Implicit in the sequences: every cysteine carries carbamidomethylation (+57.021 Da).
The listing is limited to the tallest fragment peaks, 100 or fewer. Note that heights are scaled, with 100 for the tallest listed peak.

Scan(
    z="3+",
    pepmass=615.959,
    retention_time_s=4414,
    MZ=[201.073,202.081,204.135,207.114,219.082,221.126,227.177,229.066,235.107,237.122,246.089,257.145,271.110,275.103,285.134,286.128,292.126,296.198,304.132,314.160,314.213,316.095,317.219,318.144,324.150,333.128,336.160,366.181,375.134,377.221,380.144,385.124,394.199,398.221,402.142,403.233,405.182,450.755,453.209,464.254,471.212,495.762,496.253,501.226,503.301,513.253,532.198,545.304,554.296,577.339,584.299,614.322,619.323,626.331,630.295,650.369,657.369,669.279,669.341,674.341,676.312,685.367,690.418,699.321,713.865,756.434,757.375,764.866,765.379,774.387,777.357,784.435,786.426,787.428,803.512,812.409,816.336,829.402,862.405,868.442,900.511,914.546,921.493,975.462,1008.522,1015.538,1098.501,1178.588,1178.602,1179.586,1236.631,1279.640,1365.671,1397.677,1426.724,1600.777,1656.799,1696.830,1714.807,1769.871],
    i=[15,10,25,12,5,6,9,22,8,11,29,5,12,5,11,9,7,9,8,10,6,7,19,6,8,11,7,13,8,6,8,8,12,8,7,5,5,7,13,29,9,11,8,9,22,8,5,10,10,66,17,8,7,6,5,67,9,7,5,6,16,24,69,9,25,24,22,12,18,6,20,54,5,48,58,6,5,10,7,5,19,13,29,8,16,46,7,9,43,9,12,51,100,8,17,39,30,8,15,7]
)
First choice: MNSSFTYDIHFWLGK
Confidence: very high
Close rivals: -
Calculated mass: 1844.8556 Da | Intensity explained: 37% | Bond coverage: 13 of 14 | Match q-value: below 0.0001 | Stretches of unproven order: G14-K15
Peak labels: y5 = 650.369, y10 = 1279.640, y6 = 787.428, y8 = 1015.538, y9 = 1178.602, y13 = 1600.777, b2 = 246.089, y2 = 204.135, y11^2 = 713.865, y12^2 = 757.375, b2-NH3 = 229.066, y4 = 503.301, y3 = 317.219, y7 = 900.511, y11 = 1426.724, internal IHFW = 584.299, y14 = 1714.807, internal DIH = 366.181, b3 = 333.128, internal HFW = 471.212, internal TYD = 380.144, internal IHF = 398.221, y14-H2O = 1696.830, b3-NH3 = 316.095, y7^2 = 450.755, b4-H2O = 402.142

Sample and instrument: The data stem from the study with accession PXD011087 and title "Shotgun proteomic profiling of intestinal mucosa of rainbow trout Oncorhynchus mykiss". The sample originates from Oncorhynchus mykiss. The proteins had been digested by trypsin. Which instrument? TripleTOF 5600.